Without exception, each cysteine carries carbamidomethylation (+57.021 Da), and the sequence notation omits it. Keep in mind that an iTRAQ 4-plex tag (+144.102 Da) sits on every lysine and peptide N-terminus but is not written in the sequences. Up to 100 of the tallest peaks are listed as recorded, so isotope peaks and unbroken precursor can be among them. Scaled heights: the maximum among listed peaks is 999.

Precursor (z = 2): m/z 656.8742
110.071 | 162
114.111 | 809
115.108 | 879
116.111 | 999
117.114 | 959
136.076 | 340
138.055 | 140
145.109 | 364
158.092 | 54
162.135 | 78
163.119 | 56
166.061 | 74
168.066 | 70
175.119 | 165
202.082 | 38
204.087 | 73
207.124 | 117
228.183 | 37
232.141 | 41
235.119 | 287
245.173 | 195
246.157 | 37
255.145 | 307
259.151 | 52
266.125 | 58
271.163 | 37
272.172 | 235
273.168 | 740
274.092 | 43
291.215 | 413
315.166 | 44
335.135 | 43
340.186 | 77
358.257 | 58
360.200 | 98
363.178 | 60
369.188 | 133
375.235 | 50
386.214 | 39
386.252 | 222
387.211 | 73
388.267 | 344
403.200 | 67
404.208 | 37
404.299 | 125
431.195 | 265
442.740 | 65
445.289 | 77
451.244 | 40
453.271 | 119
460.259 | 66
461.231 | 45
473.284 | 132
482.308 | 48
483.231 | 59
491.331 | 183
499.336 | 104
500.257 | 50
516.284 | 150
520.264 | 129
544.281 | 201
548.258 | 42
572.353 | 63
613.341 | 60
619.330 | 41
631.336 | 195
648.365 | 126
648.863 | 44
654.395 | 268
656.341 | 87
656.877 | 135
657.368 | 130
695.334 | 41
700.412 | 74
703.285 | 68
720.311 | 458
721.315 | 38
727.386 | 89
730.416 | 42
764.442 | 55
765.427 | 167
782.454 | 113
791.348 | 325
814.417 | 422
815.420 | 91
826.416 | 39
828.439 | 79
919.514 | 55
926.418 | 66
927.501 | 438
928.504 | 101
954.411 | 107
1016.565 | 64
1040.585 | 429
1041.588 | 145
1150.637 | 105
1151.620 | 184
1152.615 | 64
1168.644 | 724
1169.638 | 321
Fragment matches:
114.11	reporter ion
115.11	reporter ion
116.11	reporter ion
117.11	reporter ion
145.11	intact tag
158.09	y1-NH3
175.12	y1
245.17	a1
255.15	y2-NH3
272.17	y2
273.17	b1
315.17	internal ISN
358.26	a2
369.19	y3-NH3
386.21	y3
386.25	b2
482.31	b3-NH3
483.23	y4-NH3
499.34	b3
500.26	y4
613.34	y5
648.37	p-NH3^2+
648.86	p-NH3^2+ 13C
656.88	p^2+
700.41	b5
727.39	y6
814.42	y7
815.42	y7 13C
927.50	y8
928.50	y8 13C
1040.59	y9
1041.59	y9 13C
Hits:
#1 QIISNLNNPR, probability 0.99
Chemical formula: C53[13C]3H97N18[15N]O17 | Calculated monoisotopic mass: 1311.7381 Da | Explained intensity: 50% | Bonds covered: 9 of 9 | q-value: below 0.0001 | Protein match: Low-density lipoprotein receptor-related protein 2 (Lrp2, A2ARV4) | Location: 819-828 | Organism: Mus musculus | Measured neutral mass: 1311.734 Da | Residues the ladder does not order: none

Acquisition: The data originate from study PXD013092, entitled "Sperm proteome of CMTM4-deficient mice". In terms of species, the sample is from Mus musculus. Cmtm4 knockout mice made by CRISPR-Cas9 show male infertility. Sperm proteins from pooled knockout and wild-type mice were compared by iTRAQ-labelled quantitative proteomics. Sample details: material: sperm; itraq mix: Cmtm4 knockout and wild type. The digestion used trypsin. Instrument | Q Exactive.